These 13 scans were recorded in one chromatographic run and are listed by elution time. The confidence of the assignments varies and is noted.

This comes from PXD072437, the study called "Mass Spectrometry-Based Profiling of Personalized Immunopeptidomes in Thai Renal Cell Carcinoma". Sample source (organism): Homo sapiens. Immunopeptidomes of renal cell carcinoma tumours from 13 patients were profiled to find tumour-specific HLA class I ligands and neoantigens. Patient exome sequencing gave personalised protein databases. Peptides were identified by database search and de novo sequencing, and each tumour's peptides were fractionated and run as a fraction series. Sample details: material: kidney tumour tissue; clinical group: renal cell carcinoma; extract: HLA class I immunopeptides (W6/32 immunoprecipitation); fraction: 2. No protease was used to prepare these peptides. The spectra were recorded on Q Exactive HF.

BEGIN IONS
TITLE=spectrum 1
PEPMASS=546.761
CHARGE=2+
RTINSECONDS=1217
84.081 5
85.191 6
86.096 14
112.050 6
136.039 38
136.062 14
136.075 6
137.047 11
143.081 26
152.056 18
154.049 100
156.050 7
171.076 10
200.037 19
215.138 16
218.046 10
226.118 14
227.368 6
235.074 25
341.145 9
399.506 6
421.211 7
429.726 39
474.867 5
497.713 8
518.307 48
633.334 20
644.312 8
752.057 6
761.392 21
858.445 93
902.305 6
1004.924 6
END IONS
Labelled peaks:
* 215.138 = y2 +PV
* 518.307 = y4 +FR
* 633.334 = y5 +D
* 761.392 = y6 +Q
* 858.445 = y7 +P
* 429.726 = y7 2+
* 235.074 = b2 +SM(ox)
* 421.211 = y7-NH3 2+
* 171.076 = b2-CH4SO
* 226.118 = int(PQ)
* 341.145 = int(PQD)
* 644.312 = int(PQDFR)
Peptide call: SM(ox)PQDFRPV
Match probability: 99%

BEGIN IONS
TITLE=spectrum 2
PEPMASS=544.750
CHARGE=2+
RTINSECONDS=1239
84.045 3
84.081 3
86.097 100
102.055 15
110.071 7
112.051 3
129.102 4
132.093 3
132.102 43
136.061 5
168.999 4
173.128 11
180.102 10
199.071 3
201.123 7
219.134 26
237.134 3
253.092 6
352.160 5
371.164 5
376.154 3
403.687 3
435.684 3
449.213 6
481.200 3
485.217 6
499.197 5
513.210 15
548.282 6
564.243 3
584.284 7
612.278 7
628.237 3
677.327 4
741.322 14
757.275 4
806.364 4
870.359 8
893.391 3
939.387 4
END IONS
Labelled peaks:
* 132.102 = y1 +L
* 219.134 = y2 +S
* 376.154 = b3 +IM(ox)D
* 513.210 = b4 +H
* 612.278 = b5 +V
* 741.322 = b6 +E
* 371.164 = b6 2+
* 870.359 = b7 +E
* 435.684 = b7 2+
* 201.123 = y2-H2O
* 449.213 = b4-CH4SO
* 548.282 = b5-CH4SO
* 806.364 = b7-CH4SO
* 893.391 = b8-CH4SO
* 939.387 = b8-H2O
* 485.217 = a4
* 584.284 = a5
* 237.134 = int(HV)
* 253.092 = int(DH)
* 352.160 = int(DHV)
* 481.200 = int(DHVE)
* 499.197 = int(M(ox)DHV)
* 84.045 = Imm-E-H2O
* 86.097 = Imm-L/I
* 102.055 = Imm-E
* 110.071 = Imm-H
Peptide call: IM(ox)DHVEESL
Match probability: 99%

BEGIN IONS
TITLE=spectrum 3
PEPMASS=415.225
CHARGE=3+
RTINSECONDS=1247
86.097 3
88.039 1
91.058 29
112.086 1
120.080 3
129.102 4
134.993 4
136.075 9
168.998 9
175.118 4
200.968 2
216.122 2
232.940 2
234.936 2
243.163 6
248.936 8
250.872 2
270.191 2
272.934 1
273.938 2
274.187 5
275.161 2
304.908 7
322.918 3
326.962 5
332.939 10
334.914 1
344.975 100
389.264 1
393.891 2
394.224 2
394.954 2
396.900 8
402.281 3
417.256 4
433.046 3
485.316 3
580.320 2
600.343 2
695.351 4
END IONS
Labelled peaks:
* 175.118 = y1 +R
* 274.187 = y2 +V
* 402.281 = y3 +K
* 275.161 = y4 2+ +M(ox)
* 270.191 = b2 +RI
* 417.256 = b3 +F
* 580.320 = b4 +Y
* 695.351 = b5 +D
* 485.316 = y4-CH4SO
* 243.163 = y4-CH4SO 2+
* 600.343 = y5-CH4SO
* 389.264 = a3
* 393.891 = p-CH4SO 3+
* 86.097 = Imm-L/I
* 88.039 = Imm-D
* 112.086 = Imm-R-NH3
* 120.080 = Imm-F
* 136.075 = Imm-Y
* 394.224 = p-CH4SO 3+ isotope
Peptide call: RIFYDM(ox)KVR
Match probability: 99%

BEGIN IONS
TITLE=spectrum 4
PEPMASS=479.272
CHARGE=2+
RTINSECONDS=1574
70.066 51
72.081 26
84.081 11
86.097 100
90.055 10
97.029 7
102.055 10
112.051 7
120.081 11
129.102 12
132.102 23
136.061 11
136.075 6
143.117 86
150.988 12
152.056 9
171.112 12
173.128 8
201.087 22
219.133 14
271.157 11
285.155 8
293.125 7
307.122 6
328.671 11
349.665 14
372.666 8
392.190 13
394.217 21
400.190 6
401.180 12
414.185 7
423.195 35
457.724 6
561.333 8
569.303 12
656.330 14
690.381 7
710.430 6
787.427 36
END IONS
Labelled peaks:
* 132.102 = y1 +L
* 219.133 = y2 +S
* 561.333 = y5 +RSV
* 690.381 = y6 +E
* 787.427 = y7 +P
* 394.217 = y7 2+
* 171.112 = b2 +GL
* 143.117 = a2
* 569.303 = int(PERSV)
* 656.330 = int(PERSVS)
* 70.066 = Imm-P
* 72.081 = Imm-V
* 86.097 = Imm-L/I
* 102.055 = Imm-E
Peptide call: GLPERSVSL
Match probability: 99%

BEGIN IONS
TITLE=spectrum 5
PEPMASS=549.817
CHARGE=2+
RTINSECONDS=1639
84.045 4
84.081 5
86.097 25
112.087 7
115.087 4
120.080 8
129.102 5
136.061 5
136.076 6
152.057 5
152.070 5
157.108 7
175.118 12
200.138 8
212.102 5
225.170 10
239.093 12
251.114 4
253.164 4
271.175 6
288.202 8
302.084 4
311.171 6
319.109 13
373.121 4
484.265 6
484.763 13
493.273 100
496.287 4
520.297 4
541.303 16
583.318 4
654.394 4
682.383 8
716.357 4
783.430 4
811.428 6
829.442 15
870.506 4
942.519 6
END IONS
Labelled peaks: nothing assigned
Peptide call: unidentified

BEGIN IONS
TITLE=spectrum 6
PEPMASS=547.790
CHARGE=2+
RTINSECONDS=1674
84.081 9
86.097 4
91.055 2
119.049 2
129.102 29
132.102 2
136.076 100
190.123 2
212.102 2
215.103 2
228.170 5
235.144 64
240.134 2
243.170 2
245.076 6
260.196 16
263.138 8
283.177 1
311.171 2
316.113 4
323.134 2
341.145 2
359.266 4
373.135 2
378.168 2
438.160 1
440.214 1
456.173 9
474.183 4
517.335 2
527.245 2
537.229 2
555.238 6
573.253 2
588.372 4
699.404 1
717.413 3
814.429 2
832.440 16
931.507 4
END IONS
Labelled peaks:
* 132.102 = y1 +L
* 260.196 = y2 +K
* 359.266 = y3 +V
* 517.335 = y5 +GT
* 588.372 = y6 +A
* 717.413 = y7 +E
* 832.440 = y8 +D
* 931.507 = y9 +V
* 263.138 = b2 +YV
* 378.168 = b3 +D
* 243.170 = y2-NH3
* 699.404 = y7-H2O
* 814.429 = y8-H2O
* 235.144 = a2
* 215.103 = int(VD)
* 228.170 = int(VK)
* 245.076 = int(DE)
* 316.113 = int(DEA)
* 373.135 = int(DEAG)
* 84.081 = Imm-K-NH3
* 86.097 = Imm-L/I
* 136.076 = Imm-Y
Peptide call: YVDEAGTVKL
Match probability: 99%

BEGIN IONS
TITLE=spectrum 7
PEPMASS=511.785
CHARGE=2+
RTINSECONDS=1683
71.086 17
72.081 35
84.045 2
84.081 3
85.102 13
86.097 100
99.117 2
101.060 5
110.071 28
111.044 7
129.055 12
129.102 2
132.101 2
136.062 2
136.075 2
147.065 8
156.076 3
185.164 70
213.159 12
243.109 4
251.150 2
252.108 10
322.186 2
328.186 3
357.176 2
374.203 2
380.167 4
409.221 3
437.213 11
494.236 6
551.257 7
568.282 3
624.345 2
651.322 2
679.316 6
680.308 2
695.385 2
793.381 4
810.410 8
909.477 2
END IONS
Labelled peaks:
* 132.101 = y1 +L
* 374.203 = y3 +NQ
* 624.345 = y5 +IH
* 695.385 = y6 +A
* 810.410 = y7 +D
* 909.477 = y8 +V
* 213.159 = b2 +LV
* 328.186 = b3 +D
* 357.176 = y3-NH3
* 494.236 = y4-NH3
* 793.381 = y7-NH3
* 185.164 = a2
* 243.109 = int(NQ)
* 251.150 = int(IH)
* 252.108 = int(HN)
* 322.186 = int(AIH)
* 380.167 = int(HNQ)
* 437.213 = int(DAIH)
* 72.081 = Imm-V
* 84.045 = Imm-Q-NH3
* 86.097 = Imm-L/I
* 110.071 = Imm-H
Peptide call: LVDAIHNQL
Match probability: 99%

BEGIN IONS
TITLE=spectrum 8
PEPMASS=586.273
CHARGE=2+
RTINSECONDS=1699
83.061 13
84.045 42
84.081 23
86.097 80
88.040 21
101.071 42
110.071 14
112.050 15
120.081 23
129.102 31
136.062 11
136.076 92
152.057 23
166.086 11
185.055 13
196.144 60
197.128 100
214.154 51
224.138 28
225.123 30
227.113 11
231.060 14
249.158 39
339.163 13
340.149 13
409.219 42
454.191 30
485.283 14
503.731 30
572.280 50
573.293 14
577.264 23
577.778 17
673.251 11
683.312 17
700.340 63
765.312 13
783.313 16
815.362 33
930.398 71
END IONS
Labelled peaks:
* 166.086 = y1 +F
* 409.219 = y3 +SR
* 572.280 = y4 +Y
* 700.340 = y5 +Q
* 815.362 = y6 +D
* 930.398 = y7 +D
* 503.731 = b8 2+
* 683.312 = y5-NH3
* 224.138 = b2-H2O
* 225.123 = b2-NH3
* 339.163 = b3-H2O
* 340.149 = b3-NH3
* 454.191 = b4-H2O
* 101.071 = a1
* 214.154 = a2
* 577.264 = p-H2O 2+
* 231.060 = int(DD)
* 84.045 = Imm-Q-NH3
* 86.097 = Imm-L/I
* 88.040 = Imm-D
* 120.081 = Imm-F
* 136.076 = Imm-Y
Peptide call: QLDDQYSRF
Match probability: 99%

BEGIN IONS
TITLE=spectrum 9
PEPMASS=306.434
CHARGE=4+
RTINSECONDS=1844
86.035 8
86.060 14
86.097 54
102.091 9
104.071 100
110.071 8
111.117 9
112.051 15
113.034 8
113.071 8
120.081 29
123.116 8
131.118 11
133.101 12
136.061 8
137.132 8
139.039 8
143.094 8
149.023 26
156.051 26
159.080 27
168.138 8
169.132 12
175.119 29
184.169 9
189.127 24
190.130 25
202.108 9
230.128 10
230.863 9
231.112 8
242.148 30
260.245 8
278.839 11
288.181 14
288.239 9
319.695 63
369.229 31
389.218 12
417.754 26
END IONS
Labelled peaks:
* 175.119 = y1 +R
* 319.695 = y5 2+
* 369.229 = y6 2+ +V
* 417.754 = y7 2+ +P
* 278.839 = y7 3+
* 242.148 = b2 +LQ
* 389.218 = b3 +F
* 86.097 = Imm-L/I
* 110.071 = Imm-H
* 120.081 = Imm-F
Peptide call: LQFPVGRIHR
Match probability: 99%

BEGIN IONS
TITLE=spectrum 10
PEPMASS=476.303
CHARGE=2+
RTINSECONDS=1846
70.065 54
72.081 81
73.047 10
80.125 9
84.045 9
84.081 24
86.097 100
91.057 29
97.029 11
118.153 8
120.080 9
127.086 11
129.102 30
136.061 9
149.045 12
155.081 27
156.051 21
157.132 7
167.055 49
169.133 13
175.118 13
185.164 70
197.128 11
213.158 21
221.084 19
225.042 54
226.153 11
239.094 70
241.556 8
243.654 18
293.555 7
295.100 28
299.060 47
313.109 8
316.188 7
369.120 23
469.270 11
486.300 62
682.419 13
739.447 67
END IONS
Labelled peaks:
* 175.118 = y1 +R
* 486.300 = y4 +PLT
* 243.654 = y4 2+
* 682.419 = y6 +PV
* 739.447 = y7 +G
* 213.158 = b2 +VL
* 469.270 = y4-NH3
* 185.164 = a2
* 127.086 = int(GP-CO)
* 155.081 = int(GP)
* 169.133 = int(PV-CO)
* 197.128 = int(PV)
* 70.065 = Imm-P
* 72.081 = Imm-V
* 86.097 = Imm-L/I
Peptide call: VLGPVPLTR
Match probability: 98%

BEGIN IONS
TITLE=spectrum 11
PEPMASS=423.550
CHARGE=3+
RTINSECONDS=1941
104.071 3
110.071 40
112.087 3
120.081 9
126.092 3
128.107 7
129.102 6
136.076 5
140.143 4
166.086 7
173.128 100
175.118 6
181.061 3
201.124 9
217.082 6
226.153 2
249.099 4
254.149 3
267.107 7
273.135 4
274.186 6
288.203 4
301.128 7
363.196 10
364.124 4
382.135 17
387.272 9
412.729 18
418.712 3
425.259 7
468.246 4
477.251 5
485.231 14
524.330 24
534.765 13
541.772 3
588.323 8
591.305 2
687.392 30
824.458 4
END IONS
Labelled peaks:
* 274.186 = y2 +RV
* 387.272 = y3 +I
* 524.330 = y4 +H
* 687.392 = y5 +Y
* 824.458 = y6 +H
* 412.729 = y6 2+
* 477.251 = y7 2+ +E
* 534.765 = y8 2+ +D
* 591.305 = y9 2+ +L
* 201.124 = b2 +SL
* 468.246 = y7-H2O 2+
* 173.128 = a2
* 249.099 = int(EH-H2O)
* 267.107 = int(EH)
* 273.135 = int(HY-CO)
* 301.128 = int(HY)
* 364.124 = int(DEH-H2O)
* 382.135 = int(DEH)
* 110.071 = Imm-H
* 112.087 = Imm-R-NH3
* 136.076 = Imm-Y
Peptide call: SLDEHYHIRV
Match probability: 99%

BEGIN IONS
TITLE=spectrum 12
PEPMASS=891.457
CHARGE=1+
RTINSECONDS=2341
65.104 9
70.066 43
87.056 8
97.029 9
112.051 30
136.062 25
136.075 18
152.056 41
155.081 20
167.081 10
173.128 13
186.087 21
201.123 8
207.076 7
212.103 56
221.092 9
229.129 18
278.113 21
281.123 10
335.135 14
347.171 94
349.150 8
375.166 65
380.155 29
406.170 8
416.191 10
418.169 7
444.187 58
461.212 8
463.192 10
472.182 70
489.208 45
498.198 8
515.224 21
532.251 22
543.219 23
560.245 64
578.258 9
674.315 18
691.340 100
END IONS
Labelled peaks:
* 691.340 = y7
* 201.123 = b2 +SI
* 674.315 = y7-NH3
* 173.128 = a2
* 70.066 = Imm-P
* 87.056 = Imm-N
* 136.075 = Imm-Y
Peptide call: SIPGGYNAL
Match probability: 60%

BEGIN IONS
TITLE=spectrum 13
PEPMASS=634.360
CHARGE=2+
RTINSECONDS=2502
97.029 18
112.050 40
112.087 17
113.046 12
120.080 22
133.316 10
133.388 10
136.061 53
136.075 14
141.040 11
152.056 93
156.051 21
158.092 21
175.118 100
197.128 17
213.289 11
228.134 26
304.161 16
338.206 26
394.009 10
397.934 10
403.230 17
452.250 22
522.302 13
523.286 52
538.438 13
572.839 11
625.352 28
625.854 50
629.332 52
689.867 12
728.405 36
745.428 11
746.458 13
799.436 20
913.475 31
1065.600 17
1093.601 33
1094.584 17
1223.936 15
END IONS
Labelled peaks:
* 175.118 = y1 +R
* 304.161 = y2 +E
* 403.230 = y3 +V
* 745.428 = y6 +VSR
* 522.302 = y9 2+ +LNA
* 338.206 = b3 +(pyro)-QLL
* 452.250 = b4 +N
* 523.286 = b5 +A
* 1093.601 = b10
* 158.092 = y1-NH3
* 629.332 = y5-NH3
* 728.405 = y6-NH3
* 799.436 = y7-NH3
* 913.475 = y8-NH3
* 197.128 = a2
* 1065.600 = a10
* 625.352 = p-H2O 2+
* 625.854 = p-NH3 2+
* 228.134 = int(LN)
* 112.087 = Imm-R-NH3
Peptide call: (pyro)-QLLNAVSRVER
Match probability: 99%